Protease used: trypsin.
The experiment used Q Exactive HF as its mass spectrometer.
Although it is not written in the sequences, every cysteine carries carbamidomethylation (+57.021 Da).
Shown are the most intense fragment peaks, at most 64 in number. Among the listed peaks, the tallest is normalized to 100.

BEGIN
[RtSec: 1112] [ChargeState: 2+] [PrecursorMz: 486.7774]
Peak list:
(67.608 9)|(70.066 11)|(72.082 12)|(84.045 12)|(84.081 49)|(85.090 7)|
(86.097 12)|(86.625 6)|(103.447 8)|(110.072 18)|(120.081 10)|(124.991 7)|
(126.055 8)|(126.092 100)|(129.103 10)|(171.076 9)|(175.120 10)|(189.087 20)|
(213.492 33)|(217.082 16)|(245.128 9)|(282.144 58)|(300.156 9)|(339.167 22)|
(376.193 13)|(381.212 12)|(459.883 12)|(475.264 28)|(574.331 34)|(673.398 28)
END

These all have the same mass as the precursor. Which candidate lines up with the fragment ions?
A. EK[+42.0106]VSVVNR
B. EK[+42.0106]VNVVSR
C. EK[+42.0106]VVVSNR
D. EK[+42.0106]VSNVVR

Answer: C (EK[+42.0106]VVVSNR).

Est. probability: 99%
Identified fragments:
immonium K(ac)-NH3: 126.09
b2-H2O: 282.14
y5: 574.33
y4: 475.26
y6: 673.40
y3: 376.19
b3-H2O: 381.21
immonium E-H2O: 84.05
immonium V: 72.08
y1: 175.12
b2: 300.16